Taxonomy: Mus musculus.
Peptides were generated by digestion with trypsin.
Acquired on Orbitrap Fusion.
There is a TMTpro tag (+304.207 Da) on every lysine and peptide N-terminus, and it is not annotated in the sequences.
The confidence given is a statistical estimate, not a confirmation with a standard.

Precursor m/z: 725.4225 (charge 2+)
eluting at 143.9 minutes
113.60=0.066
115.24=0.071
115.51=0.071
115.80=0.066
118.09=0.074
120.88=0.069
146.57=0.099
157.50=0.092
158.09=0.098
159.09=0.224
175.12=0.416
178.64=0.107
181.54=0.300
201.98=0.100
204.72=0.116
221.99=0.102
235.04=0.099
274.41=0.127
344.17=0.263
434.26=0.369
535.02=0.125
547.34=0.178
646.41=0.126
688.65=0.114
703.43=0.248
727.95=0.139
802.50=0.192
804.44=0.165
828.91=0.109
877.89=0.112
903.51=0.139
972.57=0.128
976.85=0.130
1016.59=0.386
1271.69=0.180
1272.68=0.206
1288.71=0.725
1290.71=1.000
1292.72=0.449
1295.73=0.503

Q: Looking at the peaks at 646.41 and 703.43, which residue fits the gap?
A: The distance between the peaks is 57.02, which fits the residue mass of glycine (G), 57.02.

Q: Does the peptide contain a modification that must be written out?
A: No, none to report.

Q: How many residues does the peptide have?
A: Residues: 10.

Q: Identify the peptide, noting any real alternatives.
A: EIVGVSTVWR [firm, 99%]

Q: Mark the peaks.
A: y1-NH3 158.09; Imm-W 159.09; y1 175.12; y2-NH3 344.17; b1 434.26; b2 547.34; b3 646.41; b4 703.43; b5 802.50; y7 804.44; y8 903.51; b7-H2O 972.57; y9 1016.59